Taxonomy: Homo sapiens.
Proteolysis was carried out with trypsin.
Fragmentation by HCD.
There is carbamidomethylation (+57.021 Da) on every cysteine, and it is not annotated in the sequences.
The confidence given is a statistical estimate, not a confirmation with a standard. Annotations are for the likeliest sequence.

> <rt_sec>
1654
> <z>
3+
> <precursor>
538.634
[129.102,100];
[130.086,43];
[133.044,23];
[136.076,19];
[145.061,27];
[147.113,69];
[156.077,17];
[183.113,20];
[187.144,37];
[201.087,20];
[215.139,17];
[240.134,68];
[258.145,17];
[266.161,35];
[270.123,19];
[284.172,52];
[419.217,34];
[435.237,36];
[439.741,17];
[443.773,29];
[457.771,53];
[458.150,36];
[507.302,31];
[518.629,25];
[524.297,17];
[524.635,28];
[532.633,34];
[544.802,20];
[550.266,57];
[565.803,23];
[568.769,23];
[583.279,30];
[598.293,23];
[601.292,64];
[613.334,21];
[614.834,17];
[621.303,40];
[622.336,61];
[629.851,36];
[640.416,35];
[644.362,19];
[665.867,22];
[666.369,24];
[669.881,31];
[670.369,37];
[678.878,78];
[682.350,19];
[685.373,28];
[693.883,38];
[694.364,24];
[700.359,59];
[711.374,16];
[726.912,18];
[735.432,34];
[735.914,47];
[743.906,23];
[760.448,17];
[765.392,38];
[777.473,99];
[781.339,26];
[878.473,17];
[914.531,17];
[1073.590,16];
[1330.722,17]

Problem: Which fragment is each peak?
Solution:
ion	m/z
y1+	147.113
y2+	284.172
y5+	601.292
y6+	700.359
y7++	419.217
y9++	565.803
y10++	622.336
y11++	678.878
y12++	735.432
b1+	145.061
b2+	258.145
b5+	640.416
b6+	777.473
b7+	914.531
b7++	457.771
b8++	507.302
b11+	1330.722
b11++	665.867
y1-H2O+	129.102
y1-NH3+	130.086
y2-H2O+	266.161
y5-H2O+	583.279
y6-H2O+	682.350
y10-H2O++	613.334
y11-H2O++	669.881
y11-NH3++	670.369
y12-NH3++	726.912
b2-H2O+	240.134
b6-NH3+	760.448
p-H2O+++	532.633
b11++ isotope	666.369

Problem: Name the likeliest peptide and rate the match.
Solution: (carb)-TLLLRHHVSTEHK (confidence 99%)

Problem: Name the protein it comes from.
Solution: Zinc finger and BTB domain-containing protein 10 (ZBTB10, Q96DT7), residues 305 to 317.

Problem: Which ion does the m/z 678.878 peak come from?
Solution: At m/z 678.878: y11++, corresponding to the last 11 residues (LLRHHVSTEHK), charge 2+.

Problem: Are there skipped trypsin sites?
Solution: n = 1; after R5.